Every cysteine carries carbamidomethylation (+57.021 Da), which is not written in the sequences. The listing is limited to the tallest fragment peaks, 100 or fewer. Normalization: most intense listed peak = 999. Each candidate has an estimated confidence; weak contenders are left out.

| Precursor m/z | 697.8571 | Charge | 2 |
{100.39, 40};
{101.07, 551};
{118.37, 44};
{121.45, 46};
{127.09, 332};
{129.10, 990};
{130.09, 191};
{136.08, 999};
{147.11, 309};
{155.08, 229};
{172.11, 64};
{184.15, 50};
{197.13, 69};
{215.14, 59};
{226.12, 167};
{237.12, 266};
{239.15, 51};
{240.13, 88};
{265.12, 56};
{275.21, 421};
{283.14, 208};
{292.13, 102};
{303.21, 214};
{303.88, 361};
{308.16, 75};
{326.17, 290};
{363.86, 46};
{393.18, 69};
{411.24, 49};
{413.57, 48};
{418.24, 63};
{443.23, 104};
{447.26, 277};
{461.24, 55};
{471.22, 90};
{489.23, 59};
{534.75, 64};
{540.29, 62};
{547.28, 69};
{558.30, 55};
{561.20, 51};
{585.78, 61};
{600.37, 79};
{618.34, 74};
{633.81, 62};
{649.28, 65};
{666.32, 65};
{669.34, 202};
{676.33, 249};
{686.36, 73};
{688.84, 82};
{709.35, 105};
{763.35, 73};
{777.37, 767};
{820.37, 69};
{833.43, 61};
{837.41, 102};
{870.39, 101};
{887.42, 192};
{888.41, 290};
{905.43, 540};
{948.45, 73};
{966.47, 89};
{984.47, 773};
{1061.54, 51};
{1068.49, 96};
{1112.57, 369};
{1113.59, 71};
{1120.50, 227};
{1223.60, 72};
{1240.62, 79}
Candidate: GPQKFQFDGDKK
Certainty: 99%
Calculated monoisotopic mass: 1393.6990 Da
Mass error: +0.5 ppm
Share of listed intensity explained: 48%
Cleavages seen: 10 of 11
Peak assignments: imm(Q) 101.07 | a2 127.09 | y1-H2O 129.10 | y1-NH3 130.09 | y1 147.11 | b2 155.08 | y2 275.21 | b3 283.14 | b4 411.24 | y4 447.26 | b5-H2O 540.29 | b5 558.30 | y11²⁺ 669.34 | b6 686.36 | p-H2O²⁺ 688.84 | y6 709.35 | y7-NH3 820.37 | b7 833.43 | y7 837.41 | b8 948.45 | y8-H2O 966.47 | y8 984.47 | y9 1112.57 | b10 1120.50 | y10-NH3 1223.60 | y10 1240.62

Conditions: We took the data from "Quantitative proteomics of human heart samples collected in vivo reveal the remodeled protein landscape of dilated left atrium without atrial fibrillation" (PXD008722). Material from Homo sapiens was analysed. Experimental condition: material: right atrium biopsy; clinical group: mitral valve regurgitation; fraction: 6. Enzyme used for proteolysis: trypsin. The instrument in this experiment was Q Exactive; ions were fragmented by HCD.